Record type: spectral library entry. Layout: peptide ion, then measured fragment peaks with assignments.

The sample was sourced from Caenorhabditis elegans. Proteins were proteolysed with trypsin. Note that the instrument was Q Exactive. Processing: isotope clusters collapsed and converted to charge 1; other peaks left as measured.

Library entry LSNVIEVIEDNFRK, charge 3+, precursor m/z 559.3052
<peaks>
#1 142.382/6.1
#2 155.117/6.6
#3 159.049/8.3
#4 159.091/24.8
#5 173.129/41.5 "a2"
#6 183.113/6.9 "b2-H2O"
#7 185.165/16.5
#8 186.123/20.7 "NV-CO internal"
#9 201.123/37.4 "b2"
#10 202.082/42.2 "SN internal"
#11 214.119/36.3 "NV internal"
#12 215.139/15.2 "IE-CO internal"
#13 243.134/41.9 "IE internal"
#14 258.452/6.5
#15 301.151/47.4 "SNV internal"
#16 304.601/8.4
#17 321.590/6.1
#18 324.342/7.2
#19 327.203/11.5 "NVI internal"
#20 342.203/29.7 "VIE internal"
#21 386.240/6.8 "a4"
#22 387.181/14.0
#23 405.189/6.9
#24 414.234/10.6 "b4"
#25 415.177/13.2
#26 441.191/8.0
#27 442.630/6.8
#28 461.241/14.2 "y7²⁺"
#29 466.486/5.8
#30 487.196/43.0
#31 495.180/8.5
#32 510.780/9.3 "y8²⁺"
#33 564.326/26.8 "y4"
#34 631.843/21.3 "y10²⁺"
#35 632.352/7.2
#36 657.906/7.9
#37 679.354/16.4 "y5"
#38 738.725/7.7
#39 808.399/92.4 "y6"
#40 921.483/100.0 "y7"
#41 994.553/9.1
#42 1020.549/61.2 "y8"
#43 1149.592/78.0 "y9"
#44 1262.662/34.1 "y10"
#45 1678.276/10.5
</peaks>
ID confidence: 0.99

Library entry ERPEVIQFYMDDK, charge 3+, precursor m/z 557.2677
<peaks>
#1 147.112/9.2 "y1"
#2 152.057/28.8
#3 175.118/27.0
#4 195.794/9.1
#5 195.928/9.2
#6 201.122/17.8
#7 235.219/9.1
#8 255.146/17.9
#9 262.140/32.1 "y2"
#10 272.173/19.0
#11 385.256/54.0
#12 471.519/9.4
#13 505.266/9.6
#14 508.204/17.1 "y4"
#15 512.245/54.4 "b4"
#16 571.357/31.2
#17 600.296/10.7
#18 611.316/100.0 "b5"
#19 635.752/9.8
#20 671.270/18.8 "y5"
#21 711.329/10.3
#22 724.403/12.0 "b6"
#23 768.338/13.0
#24 769.421/40.8
#25 786.351/16.7
#26 818.335/17.0 "y6"
</peaks>
ID confidence: 0.99